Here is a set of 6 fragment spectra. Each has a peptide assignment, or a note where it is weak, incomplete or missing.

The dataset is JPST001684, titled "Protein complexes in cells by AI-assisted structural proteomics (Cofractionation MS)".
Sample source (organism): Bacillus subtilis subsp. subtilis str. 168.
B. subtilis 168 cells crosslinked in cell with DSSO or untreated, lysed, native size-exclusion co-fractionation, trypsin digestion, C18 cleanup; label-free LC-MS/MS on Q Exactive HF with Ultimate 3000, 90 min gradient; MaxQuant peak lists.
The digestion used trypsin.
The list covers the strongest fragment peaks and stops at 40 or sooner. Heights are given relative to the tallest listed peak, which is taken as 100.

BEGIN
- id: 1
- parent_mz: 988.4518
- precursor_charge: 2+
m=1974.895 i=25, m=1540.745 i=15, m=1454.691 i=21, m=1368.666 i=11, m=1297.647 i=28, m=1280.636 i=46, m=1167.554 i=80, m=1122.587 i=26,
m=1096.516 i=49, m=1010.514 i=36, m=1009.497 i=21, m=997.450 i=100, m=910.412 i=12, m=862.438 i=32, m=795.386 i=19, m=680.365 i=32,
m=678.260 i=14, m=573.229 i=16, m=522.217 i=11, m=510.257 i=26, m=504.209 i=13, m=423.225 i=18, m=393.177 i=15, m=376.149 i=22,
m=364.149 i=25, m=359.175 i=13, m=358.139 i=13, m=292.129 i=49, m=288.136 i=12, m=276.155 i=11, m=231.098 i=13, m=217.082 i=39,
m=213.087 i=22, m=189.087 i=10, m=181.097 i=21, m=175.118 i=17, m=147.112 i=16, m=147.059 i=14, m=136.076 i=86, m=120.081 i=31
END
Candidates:
1. ETYQC[+71.0371]LAVSDDGLSFEK (confidence 90%)
Protein: Sucrose-6-phosphate hydrolase (sacA, P07819)
Peaks accounted for:
ion	m/z
imm F	120.081
imm Y	136.076
y1	147.112
b2-H2O	213.087
b2	231.098
y2	276.155
internal C[+71.0371]L	288.136
internal YQ	292.129
internal C[+71.0371]LA	359.175
internal SFE	364.149
b3-H2O	376.149
internal TYQ	393.177
y3	423.225
b4-H2O	504.209
y4	510.257
b4	522.217
b5-H2O	678.260
y6	680.365
y7	795.386
y8	910.412
y9	997.450
y10	1096.516
y11	1167.554
y12	1280.636
y13	1454.691

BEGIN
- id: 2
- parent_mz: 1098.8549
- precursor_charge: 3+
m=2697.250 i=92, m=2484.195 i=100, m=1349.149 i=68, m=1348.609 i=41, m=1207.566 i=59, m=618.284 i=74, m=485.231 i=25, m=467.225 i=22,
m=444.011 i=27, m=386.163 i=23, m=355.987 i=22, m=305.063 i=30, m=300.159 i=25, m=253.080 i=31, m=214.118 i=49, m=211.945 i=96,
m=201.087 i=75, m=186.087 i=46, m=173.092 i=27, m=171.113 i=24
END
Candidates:
1. EAVNANPDAPALTYSGQTLSYRELDEEANR (confidence 60%)
2. anything else (confidence 40%)
Peaks accounted for:
ion	m/z
a2	173.092
b2	201.087
b3	300.159
b5-H2O	467.225
b5	485.231
y5	618.284
y22	2484.195

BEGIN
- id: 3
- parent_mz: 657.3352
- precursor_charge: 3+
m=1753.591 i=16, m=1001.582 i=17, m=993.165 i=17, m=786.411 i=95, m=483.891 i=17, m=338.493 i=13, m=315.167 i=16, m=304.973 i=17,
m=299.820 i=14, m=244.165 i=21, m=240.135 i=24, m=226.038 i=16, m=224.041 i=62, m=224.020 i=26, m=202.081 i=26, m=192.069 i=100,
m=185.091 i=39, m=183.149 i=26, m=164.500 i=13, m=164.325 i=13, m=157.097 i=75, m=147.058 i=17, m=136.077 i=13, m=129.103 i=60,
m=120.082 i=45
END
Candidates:
1. SPIDQKPMC[+71.0371]LPTGLC[+71.0371]PK (confidence 60%)
2. anything else (confidence 40%)
Peaks accounted for:
ion	m/z
y1-H2O	129.103
a2	157.097
b2	185.091
y2	244.165
y7	786.411

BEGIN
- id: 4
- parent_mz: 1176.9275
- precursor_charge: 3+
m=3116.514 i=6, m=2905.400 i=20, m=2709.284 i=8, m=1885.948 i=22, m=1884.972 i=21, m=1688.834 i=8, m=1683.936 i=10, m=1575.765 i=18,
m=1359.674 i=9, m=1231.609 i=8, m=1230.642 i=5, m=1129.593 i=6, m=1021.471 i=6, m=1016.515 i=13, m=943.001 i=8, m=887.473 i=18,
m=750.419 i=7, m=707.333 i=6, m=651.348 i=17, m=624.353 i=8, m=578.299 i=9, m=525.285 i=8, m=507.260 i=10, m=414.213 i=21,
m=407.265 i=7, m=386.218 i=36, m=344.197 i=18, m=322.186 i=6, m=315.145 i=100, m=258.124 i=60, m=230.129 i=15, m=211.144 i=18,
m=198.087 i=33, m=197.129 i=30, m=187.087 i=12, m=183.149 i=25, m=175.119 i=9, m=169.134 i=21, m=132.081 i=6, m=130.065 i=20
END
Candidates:
1. AWGVPIPVFYAENGEPIITDETIEHVSELFR (confidence 99%)
PTMs: none; Precursor mass error: -0.2 ppm; Protein: Isoleucine--tRNA ligase (ileS, A0AAX3RIR9)
Peaks accounted for:
ion	m/z
internal VP-CO	169.134
y1	175.119
internal PI-CO	183.149
internal VP	197.129
internal PI	211.144
a2	230.129
b2	258.124
b3	315.145
y2	322.186
internal PVF	344.197
a4	386.218
internal VPIP	407.265
b4	414.213
internal PVFY	507.260
internal PVFYA	578.299
b6	624.353
y5	651.348
y6	750.419
y7	887.473
y8	1016.515
y9	1129.593
y10	1230.642
y11	1359.674
y13	1575.765
y14	1688.834
y23	2709.284
y25	2905.400

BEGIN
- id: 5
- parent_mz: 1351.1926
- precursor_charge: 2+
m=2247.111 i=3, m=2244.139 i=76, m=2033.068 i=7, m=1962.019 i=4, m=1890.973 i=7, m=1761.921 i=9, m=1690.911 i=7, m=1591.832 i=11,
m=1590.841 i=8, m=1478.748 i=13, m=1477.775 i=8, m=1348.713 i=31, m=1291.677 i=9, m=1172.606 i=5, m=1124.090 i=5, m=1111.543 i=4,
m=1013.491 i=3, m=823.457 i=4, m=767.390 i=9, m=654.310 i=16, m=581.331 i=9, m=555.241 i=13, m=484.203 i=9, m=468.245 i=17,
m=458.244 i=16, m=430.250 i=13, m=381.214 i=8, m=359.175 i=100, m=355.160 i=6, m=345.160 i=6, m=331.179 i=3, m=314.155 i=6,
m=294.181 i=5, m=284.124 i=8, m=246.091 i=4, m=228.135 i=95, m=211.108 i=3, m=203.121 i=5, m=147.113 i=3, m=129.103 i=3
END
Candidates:
1. LNMVPDAAEAVIEGPKNEEILSSFK (confidence 99%)
PTMs: none; Precursor mass error: +1.0 ppm; Protein: Putative dipeptidase YtjP (ytjP, O34944)
Peaks accounted for:
ion	m/z
y1-H2O	129.103
y1	147.113
b2-NH3	211.108
b2	228.135
internal NM	246.091
internal PDA	284.124
y2	294.181
a3	331.179
internal NMV	345.160
internal PDAA	355.160
b3	359.175
y3	381.214
a4	430.250
b4	458.244
y4	468.245
internal PDAAE	484.203
internal PDAAEA	555.241
y5	581.331
y7	823.457
b11	1111.543
y12	1348.713
y14	1590.841
y14+i	1591.832
y21	2244.139

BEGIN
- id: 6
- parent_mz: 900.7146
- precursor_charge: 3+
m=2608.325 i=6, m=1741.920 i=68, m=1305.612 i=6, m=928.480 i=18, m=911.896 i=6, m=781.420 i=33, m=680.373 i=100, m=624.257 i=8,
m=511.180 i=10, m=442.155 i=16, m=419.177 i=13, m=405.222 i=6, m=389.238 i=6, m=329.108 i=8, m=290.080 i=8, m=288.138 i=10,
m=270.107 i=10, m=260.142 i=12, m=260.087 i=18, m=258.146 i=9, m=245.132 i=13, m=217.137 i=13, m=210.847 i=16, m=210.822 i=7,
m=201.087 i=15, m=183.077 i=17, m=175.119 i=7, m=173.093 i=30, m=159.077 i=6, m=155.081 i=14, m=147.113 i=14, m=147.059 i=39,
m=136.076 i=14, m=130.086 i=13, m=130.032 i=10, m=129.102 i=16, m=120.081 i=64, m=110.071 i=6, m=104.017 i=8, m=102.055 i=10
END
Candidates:
1. EASGDC[+71.0371]IMLC[+71.0371]DDDDFFTPGHIEK (confidence 90%)
Protein: Uncharacterized glycosyltransferase YwdF (ywdF, P39614)
Peaks accounted for:
ion	m/z
a1	102.055
imm H	110.071
imm F	120.081
y1-H2O	129.102
y1-NH3	130.086
y1	147.113
internal PG	155.081
internal AS	159.077
a2	173.093
b2-H2O	183.077
b2	201.087
internal IM-CO	217.137
internal IM	245.132
y2-H2O	258.146
internal SGD	260.087
internal C[+71.0371]I-CO	260.142
b3-H2O	270.107
internal C[+71.0371]I	288.138
internal DC[+71.0371]	290.080
y3	389.238
internal PGHI	405.222
internal C[+71.0371]IM	419.177
b5-H2O	442.155
y6	680.373
y7	781.420
y15(2+)	911.896
y8	928.480
y11	1305.612